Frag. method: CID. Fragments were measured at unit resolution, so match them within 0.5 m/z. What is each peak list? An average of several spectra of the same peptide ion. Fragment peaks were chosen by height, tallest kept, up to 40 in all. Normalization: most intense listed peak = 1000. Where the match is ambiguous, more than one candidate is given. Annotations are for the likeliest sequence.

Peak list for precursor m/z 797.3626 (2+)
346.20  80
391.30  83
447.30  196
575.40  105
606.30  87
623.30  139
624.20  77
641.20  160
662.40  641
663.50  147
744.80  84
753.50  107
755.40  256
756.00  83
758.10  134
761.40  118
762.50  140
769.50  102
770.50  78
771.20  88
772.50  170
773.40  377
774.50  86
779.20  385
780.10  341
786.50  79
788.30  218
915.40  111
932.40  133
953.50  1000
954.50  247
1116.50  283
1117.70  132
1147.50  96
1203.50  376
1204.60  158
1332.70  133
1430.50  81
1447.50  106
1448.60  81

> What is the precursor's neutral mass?
1592.711 Da, obtained as 2 × (m/z − 1.00728).

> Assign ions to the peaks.
346.20,y3
391.30,b3
447.30,y4
575.40,y5
623.30,b5-H2O
641.20,b5
662.40,y6
663.50,y6 M+1
772.50,y7-H2O
773.40,y7-NH3
774.50,y7-NH3 M+1
786.50,b6-H2O
788.30,parent-H2O++
915.40,b7-NH3
932.40,b7
953.50,y8
954.50,y8 M+1
1116.50,y9
1117.70,y9 M+1
1147.50,b9
1203.50,y10
1204.60,y10 M+1
1332.70,y11
1430.50,b12-NH3
1447.50,b12
1448.60,b12 M+1

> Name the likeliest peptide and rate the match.
FNESYYQSQTAQK
Match confidence: confident, 99%
Next best: none

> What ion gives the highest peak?
The peak at m/z 953.50 comes from y8, that is, the last 8 residues (YQSQTAQK), charge 1+.

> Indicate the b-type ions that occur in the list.
b3, b5, b7, b9 and b12.

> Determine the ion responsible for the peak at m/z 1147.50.
The ion b9 gives the peak at m/z 1147.50; it corresponds to the first 9 residues (FNESYYQSQ), charge 1+.

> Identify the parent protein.
SWI/SNF and RSC complexes subunit ssr1 (ssr1, O13788), residues 244 to 256.